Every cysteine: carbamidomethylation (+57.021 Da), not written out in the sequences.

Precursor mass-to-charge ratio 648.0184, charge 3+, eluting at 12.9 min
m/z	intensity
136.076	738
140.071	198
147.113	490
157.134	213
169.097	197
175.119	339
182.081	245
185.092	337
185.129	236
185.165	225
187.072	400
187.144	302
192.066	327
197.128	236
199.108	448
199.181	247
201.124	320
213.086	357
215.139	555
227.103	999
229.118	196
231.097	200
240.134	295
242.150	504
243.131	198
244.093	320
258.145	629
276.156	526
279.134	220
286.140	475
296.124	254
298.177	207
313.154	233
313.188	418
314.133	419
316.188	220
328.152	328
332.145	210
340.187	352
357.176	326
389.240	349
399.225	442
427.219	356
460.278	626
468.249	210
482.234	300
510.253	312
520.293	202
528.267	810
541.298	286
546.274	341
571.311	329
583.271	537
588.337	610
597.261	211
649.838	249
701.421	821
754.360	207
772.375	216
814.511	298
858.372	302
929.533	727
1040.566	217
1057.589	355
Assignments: 701.421 y6; 528.267 b5-H2O; 929.533 y8; 258.145 y2-H2O; 460.278 y4; 588.337 y5; 583.271 int(PEIQD); 276.156 y2; 147.113 y1; 314.133 b3-H2O; 313.188 int(LQA); 213.086 b2-H2O; 427.219 b4-H2O; 1057.589 y9; 340.187 int(PEI); 389.240 y3; 546.274 b5; 571.311 y5-NH3; 328.152 int(TPE); 357.176 int(IQD); 814.511 y7; 316.188 int(TTL); 1040.566 y9-NH3; 772.375 b7; 332.145 b3; 468.249 int(PEIQ); 298.177 int(TTL-H2O); 754.360 b7-H2O; 520.293 y9-H2O^2; 231.097 b2
ID: ETTLTPEIQDLLQAIEK
Est. probability: 0.99
Modifications: none
Elemental formula: C85H144N20O31
Monoisotopic mass: 1941.0306 Da
Error: +1.4 ppm
Matched intensity: 51%
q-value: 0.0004
Stretches of unproven order: E1-T2, L4-T5, P6-E7

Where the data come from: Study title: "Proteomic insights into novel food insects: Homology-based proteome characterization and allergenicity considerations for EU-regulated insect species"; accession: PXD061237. Six edible insect species were profiled by nanoflow LC-MS/MS to build homology-based protein databases and detect allergens. The design compares species rather than treatments. Dried whole insects milled to powder; heterogeneous phase digestion with trypsin after TCEP reduction and IAA alkylation; nano-HPLC C18 (short 12 min or long 92 min gradient), Q Exactive DDA top 10. Conditions of this sample: material: dried whole insect powder. Proteins were subjected to digestion with trypsin. Tandem mass spectra were obtained on Q Exactive HF.